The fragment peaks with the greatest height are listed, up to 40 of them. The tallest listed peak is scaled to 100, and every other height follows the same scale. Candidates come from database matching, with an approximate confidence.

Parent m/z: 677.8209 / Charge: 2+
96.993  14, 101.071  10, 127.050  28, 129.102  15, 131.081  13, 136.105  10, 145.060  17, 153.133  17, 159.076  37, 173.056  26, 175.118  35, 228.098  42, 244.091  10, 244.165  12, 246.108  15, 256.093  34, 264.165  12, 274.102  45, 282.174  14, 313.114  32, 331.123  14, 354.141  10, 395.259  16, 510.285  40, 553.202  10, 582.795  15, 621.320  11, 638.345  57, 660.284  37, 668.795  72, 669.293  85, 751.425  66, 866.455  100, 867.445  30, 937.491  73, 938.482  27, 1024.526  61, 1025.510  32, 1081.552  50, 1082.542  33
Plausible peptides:
1. GDTGSADIQDLEK[+6.0201] [99%]
PTMs: a heavy SILAC label on K13
Explained intensity: 62%
Bonds covered: 11 of 12
Organism: Mus musculus
Measured neutral mass: 1353.627 Da
Ions assigned:
  101.07 imm(Q)
  131.08 int(TG-CO)
  136.11 y1-NH3
  145.06 a2
  153.13 y1
  159.08 int(TG)
  173.06 b2
  244.09 int(QD)
  246.11 a3
  256.09 b3-H2O
  264.17 y2-H2O
  274.10 b3
  282.17 y2
  313.11 b4-H2O
  331.12 b4
  395.26 y3
  510.29 y4
  582.80 y11-H2O++
  621.32 y5-NH3
  638.35 y5
  751.43 y6
  866.46 y7
  937.49 y8
  1024.53 y9
  1081.55 y10

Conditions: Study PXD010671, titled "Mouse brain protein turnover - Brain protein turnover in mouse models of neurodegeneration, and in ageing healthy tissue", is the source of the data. This sample is of Mus musculus origin. Sample conditions: medium: heavy lysine (13C6-lysine) diet. The peptides result from digestion with trypsin. MS/MS on Q Exactive, fragmentation by HCD.